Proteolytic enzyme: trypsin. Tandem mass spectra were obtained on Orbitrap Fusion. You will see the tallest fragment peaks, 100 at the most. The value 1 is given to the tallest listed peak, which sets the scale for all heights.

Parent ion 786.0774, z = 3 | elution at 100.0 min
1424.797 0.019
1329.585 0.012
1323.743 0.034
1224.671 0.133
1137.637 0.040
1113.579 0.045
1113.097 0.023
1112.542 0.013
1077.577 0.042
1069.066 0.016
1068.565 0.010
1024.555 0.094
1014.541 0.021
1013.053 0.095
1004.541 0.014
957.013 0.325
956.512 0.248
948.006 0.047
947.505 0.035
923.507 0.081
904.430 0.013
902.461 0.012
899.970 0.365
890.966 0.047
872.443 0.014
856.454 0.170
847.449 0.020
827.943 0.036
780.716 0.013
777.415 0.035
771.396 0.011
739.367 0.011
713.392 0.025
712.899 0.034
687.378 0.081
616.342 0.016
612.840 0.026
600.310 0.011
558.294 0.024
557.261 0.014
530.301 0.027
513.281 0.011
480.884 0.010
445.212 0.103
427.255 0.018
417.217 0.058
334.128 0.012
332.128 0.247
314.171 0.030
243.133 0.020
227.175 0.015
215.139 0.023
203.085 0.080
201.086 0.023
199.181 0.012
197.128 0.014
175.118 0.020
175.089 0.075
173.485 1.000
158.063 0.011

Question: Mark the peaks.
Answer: y1 at 175.118, y5 at 616.342, y6 at 687.378, y8 at 923.507, y9 at 1024.555, y10 at 1137.637, y11 at 1224.671, y11++ at 612.840, y12 at 1323.743, y13 at 1424.797, y13++ at 712.899, y14++ at 777.415, y15++ at 827.943, y16++ at 856.454, y17++ at 899.970, y18++ at 956.512, y19++ at 1013.053, y20++ at 1077.577, y21++ at 1113.097, b2 at 203.085, b3 at 332.128, b4 at 445.212, b5 at 558.294, y16-H2O++ at 847.449, y17-H2O++ at 890.966, y18-H2O++ at 947.505, y18-NH3++ at 948.006, y19-NH3++ at 1004.541, y20-H2O++ at 1068.565, y20-NH3++ at 1069.066, a2 at 175.089, a4 at 417.217, a5 at 530.301, int LT-H2O at 197.128, int IL-CO at 199.181, int AE at 201.086, int LT at 215.139, int IL at 227.175, int EI at 243.133, int AEI at 314.171, int AEIL at 427.255, y18++ isotope at 957.013

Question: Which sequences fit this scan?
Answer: MAEILSGTETVSLTHVAQEALR (99%)